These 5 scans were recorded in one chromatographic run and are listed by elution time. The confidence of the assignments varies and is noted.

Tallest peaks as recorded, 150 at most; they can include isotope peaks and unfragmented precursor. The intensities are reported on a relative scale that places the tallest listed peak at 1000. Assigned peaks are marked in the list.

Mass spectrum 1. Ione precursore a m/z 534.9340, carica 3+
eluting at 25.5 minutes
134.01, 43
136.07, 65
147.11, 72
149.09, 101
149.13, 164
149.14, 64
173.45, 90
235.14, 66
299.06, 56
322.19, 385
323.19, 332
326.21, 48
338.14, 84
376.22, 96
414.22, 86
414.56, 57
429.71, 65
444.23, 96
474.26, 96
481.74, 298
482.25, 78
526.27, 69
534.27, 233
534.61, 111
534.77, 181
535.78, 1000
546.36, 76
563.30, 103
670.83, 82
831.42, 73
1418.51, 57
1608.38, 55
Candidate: no peptide assigned

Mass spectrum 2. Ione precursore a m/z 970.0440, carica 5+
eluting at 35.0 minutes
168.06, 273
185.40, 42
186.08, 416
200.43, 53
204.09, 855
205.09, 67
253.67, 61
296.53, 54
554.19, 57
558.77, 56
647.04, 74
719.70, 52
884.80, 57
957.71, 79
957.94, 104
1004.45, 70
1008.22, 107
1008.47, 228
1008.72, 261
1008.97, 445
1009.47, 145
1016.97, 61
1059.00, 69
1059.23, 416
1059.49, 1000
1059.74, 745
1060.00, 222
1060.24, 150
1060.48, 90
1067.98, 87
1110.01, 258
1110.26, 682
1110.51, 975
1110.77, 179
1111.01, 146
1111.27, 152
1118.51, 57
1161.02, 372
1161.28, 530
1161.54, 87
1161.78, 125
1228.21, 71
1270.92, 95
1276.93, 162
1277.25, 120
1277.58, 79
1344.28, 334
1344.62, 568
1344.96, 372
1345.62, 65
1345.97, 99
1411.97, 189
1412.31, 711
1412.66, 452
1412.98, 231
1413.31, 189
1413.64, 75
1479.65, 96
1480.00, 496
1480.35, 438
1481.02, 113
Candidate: not identified

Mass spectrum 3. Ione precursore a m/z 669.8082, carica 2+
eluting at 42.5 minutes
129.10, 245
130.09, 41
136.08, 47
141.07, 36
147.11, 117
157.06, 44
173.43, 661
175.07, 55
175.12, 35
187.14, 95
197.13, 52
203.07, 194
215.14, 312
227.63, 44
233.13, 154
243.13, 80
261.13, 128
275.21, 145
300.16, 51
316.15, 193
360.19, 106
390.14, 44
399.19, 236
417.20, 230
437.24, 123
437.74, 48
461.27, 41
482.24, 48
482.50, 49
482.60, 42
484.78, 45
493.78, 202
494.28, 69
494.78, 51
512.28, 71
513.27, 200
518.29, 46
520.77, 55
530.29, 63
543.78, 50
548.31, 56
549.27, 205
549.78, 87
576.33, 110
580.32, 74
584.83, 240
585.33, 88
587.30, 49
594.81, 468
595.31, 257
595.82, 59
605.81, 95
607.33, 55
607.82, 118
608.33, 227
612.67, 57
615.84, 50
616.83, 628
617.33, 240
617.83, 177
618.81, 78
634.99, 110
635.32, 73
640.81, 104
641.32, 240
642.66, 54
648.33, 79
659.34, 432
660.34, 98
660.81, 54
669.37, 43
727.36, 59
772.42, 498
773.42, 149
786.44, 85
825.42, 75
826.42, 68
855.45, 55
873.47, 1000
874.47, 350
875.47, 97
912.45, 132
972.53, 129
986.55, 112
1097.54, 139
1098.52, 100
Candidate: none found

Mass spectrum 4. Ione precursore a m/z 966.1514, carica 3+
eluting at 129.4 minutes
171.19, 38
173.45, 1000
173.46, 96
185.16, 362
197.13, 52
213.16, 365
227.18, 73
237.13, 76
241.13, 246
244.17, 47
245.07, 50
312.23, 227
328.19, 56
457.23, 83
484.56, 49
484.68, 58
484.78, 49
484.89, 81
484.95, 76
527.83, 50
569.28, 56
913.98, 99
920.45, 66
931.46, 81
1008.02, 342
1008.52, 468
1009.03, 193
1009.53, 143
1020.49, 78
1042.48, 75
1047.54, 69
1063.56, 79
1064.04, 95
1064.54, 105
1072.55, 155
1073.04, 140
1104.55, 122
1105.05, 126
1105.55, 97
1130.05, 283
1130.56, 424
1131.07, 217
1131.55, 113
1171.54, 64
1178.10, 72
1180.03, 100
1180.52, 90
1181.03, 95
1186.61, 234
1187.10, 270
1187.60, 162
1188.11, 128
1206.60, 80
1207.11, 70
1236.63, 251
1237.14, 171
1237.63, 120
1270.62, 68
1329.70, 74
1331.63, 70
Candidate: no confident match

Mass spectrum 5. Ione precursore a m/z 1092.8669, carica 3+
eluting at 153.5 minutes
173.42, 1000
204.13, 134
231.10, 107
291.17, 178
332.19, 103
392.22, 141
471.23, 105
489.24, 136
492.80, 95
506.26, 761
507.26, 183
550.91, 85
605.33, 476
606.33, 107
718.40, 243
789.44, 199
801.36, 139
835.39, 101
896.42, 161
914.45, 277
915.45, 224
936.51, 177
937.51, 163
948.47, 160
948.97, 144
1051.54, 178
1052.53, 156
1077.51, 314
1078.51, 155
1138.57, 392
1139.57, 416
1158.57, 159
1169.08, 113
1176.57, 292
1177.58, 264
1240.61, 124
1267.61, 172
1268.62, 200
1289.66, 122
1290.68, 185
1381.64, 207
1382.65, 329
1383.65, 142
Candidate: unassigned

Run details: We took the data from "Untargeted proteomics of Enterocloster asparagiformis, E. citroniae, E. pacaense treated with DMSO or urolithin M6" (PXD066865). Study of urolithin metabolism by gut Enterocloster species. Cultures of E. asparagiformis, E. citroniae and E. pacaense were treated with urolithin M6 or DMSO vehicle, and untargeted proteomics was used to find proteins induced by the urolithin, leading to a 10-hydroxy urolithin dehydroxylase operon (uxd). Experimental condition: material: cell lysate; treatment: vehicle (DMSO); time: 4 h. The peptides come from proteins digested with trypsin. Data acquired on Orbitrap Fusion.